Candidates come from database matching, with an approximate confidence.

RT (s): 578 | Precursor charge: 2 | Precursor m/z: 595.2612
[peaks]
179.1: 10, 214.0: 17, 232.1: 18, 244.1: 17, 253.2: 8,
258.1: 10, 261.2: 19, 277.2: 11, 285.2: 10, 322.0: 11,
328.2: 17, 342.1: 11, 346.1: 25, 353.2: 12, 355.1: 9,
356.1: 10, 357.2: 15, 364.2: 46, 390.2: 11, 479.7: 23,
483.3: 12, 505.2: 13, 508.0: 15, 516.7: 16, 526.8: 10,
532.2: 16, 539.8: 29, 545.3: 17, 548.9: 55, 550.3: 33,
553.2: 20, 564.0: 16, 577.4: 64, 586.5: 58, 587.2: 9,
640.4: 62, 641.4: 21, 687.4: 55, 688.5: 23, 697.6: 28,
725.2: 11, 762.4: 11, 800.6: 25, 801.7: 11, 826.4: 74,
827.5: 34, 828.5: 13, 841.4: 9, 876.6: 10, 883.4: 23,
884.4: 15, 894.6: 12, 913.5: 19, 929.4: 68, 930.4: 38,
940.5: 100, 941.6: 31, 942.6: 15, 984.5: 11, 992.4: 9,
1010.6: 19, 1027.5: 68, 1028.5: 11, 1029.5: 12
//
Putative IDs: {"LM[Oxidation]ELHGEGGSSG": "99%"}
Molecular formula: C47H76N14O20S; Calculated mass: 1188.5081 Da; Precursor mass error: -0.2 ppm; Intensity explained: 54%; Cleavages seen: 8 of 11; Measured neutral mass: 1188.508 Da; Peptide ends: one end was not made by the enzyme; Residues the ladder does not order: L1-M2, G6-E7, S11-G12
Peaks accounted for: b2 = 261.2 | y5 = 364.2 | b3 = 390.2 | y7 = 550.3 | p-H2O(2+) = 586.5 | b5 = 640.4 | b5 isotope = 641.4 | y8 = 687.4 | y8 isotope = 688.5 | y9 = 800.6 | y9 isotope = 801.7 | b7 = 826.4 | b7 isotope = 827.5 | b8 = 883.4 | b8 isotope = 884.4 | y10 = 929.4 | y10 isotope = 930.4 | b9 = 940.5 | b9 isotope = 941.6 | b10 = 1027.5 | b10 isotope = 1028.5

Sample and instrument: Taxon: Rattus norvegicus. The study looks for proteins that associate with the RNA-binding protein RNG140 (caprin2), which is involved in translational regulation. CHO cells stably expressing GFP or RNG140-GFP were immunoprecipitated with anti-GFP, and the co-precipitated proteins were identified by mass spectrometry. The sample: strain: CHO; material: cells; genotype: stable expression of RNG140-GFP; treatment: anti-GFP immunoprecipitation; extract: immunoprecipitate, in-gel trypsin digest. Digested with trypsin. The instrument used was LTQ Orbitrap Elite. MS2 resolution: low (0.5 m/z tolerance).